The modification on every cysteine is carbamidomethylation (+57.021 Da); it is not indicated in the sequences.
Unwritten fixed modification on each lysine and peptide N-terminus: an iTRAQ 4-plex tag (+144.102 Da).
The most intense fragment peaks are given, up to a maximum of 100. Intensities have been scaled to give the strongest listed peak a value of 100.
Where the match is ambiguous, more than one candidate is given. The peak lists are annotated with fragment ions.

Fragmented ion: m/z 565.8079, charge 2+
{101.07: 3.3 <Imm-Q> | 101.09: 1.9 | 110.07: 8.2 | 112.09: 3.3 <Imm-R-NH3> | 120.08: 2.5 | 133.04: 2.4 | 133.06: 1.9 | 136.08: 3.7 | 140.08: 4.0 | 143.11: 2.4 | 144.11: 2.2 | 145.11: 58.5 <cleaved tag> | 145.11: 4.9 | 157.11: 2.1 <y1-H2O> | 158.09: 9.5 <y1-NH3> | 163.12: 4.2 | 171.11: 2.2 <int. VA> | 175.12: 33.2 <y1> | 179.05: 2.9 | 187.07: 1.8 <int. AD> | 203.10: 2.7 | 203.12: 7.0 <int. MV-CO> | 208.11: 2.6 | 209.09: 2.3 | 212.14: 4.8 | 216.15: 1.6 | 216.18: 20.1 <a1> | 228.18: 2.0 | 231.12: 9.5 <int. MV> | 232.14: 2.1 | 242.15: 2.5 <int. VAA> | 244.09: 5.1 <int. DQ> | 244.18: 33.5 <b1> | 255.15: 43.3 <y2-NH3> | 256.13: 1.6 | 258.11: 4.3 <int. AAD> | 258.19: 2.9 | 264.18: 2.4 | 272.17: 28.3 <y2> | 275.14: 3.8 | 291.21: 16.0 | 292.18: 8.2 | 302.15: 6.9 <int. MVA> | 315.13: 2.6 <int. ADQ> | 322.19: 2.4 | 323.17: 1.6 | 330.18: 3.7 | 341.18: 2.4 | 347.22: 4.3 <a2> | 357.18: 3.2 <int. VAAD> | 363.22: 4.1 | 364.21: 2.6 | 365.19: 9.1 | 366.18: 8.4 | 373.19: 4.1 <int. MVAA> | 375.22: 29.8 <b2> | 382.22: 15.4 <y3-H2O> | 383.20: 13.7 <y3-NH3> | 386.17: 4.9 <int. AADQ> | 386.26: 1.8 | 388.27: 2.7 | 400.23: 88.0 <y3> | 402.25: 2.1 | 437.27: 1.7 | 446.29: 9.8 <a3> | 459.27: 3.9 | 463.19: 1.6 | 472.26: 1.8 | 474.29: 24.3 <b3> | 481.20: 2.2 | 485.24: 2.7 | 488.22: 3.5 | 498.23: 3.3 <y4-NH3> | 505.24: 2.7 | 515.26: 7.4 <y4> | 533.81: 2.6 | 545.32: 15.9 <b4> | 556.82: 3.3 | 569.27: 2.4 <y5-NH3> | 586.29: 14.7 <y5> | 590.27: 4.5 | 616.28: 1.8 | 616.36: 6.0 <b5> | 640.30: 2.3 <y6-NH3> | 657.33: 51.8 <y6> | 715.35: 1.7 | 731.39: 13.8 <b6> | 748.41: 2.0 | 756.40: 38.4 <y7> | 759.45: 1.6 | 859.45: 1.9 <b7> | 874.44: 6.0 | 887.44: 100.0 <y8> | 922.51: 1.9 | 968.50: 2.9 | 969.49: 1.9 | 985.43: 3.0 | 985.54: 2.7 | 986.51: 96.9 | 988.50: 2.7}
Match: VMVAADQPR
Confidence in the match: 0.99
Cleavages seen: 8 of 8 | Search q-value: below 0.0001 | Source protein: Dynein axonemal heavy chain 3 (Dnah3, Q8BW94) | Protein's organism: Mus musculus | Neutral mass: 1129.601 Da

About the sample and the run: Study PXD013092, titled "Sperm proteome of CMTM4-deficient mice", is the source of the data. Organism of origin: Mus musculus. Conditions of this sample: material: sperm; itraq mix: Cmtm4 knockout and wild type. The digest was prepared with trypsin. Run on Q Exactive.